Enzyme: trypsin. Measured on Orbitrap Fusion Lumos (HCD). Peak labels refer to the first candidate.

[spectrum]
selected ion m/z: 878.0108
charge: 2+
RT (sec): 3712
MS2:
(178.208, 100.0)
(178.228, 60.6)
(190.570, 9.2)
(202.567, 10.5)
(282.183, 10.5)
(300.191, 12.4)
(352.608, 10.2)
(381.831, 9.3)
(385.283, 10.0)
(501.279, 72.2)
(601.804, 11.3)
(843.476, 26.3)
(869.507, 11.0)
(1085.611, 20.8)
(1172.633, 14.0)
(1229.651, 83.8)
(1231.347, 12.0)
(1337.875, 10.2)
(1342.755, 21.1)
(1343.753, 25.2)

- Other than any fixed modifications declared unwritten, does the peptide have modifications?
  Yep: a diglycine remnant of ubiquitin on K8.

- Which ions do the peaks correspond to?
  501.279 → y4
843.476 → y7 +TQI
1085.611 → y8 +K(gg)
1172.633 → y9 +S
1229.651 → y10 +G
1342.755 → y11 +I
300.191 → b3 +LVS
282.183 → b3-18
869.507 → p-17^2+
1343.753 → y11 13C

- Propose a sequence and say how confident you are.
  LVSLIGSK(gg)TQIPTQR - 0.99

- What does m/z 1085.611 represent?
  The peak at m/z 1085.611 belongs to y8, i.e. the last 8 residues (KTQIPTQR), charge 1+.

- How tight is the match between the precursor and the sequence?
  The calculated value is m/z 878.0098, and the resulting error is +1.1 ppm.

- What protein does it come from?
  Proteasome subunit alpha type-1 (PSMA1, P25786), residues 108 to 122.

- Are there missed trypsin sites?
  Zero missed sites.